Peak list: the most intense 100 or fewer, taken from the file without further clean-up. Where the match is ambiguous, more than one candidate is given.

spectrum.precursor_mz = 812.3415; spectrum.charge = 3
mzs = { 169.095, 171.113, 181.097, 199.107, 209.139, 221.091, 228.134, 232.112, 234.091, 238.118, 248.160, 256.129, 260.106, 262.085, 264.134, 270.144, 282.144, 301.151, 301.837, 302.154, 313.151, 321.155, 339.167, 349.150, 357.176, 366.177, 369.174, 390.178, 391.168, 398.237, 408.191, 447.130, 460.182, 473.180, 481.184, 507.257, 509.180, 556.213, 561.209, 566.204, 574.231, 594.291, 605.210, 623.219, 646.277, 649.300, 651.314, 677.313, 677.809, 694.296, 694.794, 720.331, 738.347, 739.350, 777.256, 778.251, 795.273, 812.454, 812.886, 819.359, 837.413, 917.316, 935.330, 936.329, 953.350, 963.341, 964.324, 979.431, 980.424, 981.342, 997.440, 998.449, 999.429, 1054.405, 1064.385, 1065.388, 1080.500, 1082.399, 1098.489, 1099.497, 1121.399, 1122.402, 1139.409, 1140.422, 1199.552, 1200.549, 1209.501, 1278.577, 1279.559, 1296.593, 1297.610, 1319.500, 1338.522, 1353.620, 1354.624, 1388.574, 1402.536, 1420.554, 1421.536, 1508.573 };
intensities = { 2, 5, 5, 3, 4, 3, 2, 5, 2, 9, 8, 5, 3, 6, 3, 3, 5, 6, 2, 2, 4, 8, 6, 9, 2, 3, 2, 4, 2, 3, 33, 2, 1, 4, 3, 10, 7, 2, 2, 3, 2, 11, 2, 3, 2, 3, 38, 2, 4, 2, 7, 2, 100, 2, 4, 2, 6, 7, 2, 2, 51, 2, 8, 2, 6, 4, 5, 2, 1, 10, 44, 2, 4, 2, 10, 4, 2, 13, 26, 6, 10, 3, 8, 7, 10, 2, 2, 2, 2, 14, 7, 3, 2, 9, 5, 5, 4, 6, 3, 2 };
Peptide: YGQC(+57.02)GGN(+0.98)GWTGPTTC(+57.02)VSGSVC(+57.02)TK
Confidence: 0.95
Mods: carbamidomethylation on C4, deamidation on N7, carbamidomethylation on C15 and carbamidomethylation on C21
Chemical formula: C99H151N29O37S3
Calculated mass: 2433.9988 Da
Error: +1.6 ppm
Explained intensity: 82%
From protein: lytic cellulose monooxygenase (C4-dehydrogenating) (SMACR_05160, A0A8S8ZQW6)
Assigned peaks:
171.11,internal PT-CO
181.10,internal PT-H2O
199.11,internal PT
221.09,b2
232.11,internal C(+57.02)V-CO
234.09,internal TC(+57.02)-CO
238.12,internal TGP-H2O
248.16,y2
256.13,internal TGP
260.11,internal C(+57.02)V
262.09,internal TC(+57.02)
321.16,a3
349.15,b3
357.18,internal TGPT
390.18,y3-H2O
391.17,y3-NH3
408.19,y3
460.18,internal N(+0.98)GWT
481.18,a4
507.26,y4
509.18,b4
566.20,b5
594.29,y5
605.21,b6-H2O
623.22,b6
651.31,y6
677.31,y13²⁺
720.33,y7-H2O
738.35,y7
739.35,y7 13C
777.26,b8-H2O
795.27,b8
837.41,y8
953.35,a9
963.34,b9-H2O
964.32,b9-NH3
979.43,y9-H2O
981.34,b9
997.44,y9
998.45,y9 13C
1054.41,a10
1064.39,b10-H2O
1065.39,b10-H2O 13C
1082.40,b10
1098.49,y10
1099.50,y10 13C
1121.40,b11-H2O
1122.40,b11-H2O 13C
1139.41,b11
1140.42,b11 13C
1199.55,y11
1200.55,y11 13C
1278.58,y12-H2O
1279.56,y12-NH3
1296.59,y12
1319.50,b13-H2O
1353.62,y13
1354.62,y13 13C
1420.55,b14-H2O
1421.54,b14-NH3

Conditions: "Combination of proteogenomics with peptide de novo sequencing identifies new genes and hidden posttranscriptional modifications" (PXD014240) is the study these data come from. The sample comes from Sordaria macrospora. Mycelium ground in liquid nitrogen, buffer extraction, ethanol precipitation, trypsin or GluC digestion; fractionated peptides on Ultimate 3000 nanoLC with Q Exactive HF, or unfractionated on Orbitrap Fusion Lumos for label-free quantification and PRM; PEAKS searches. The sample: strain: R19027 (wild type); genotype: wild type; genome: PRJNA391581; material: mycelium; time: 7 days; medium: BMM liquid medium; method: trypsin digestion, pH 8. Enzyme: trypsin.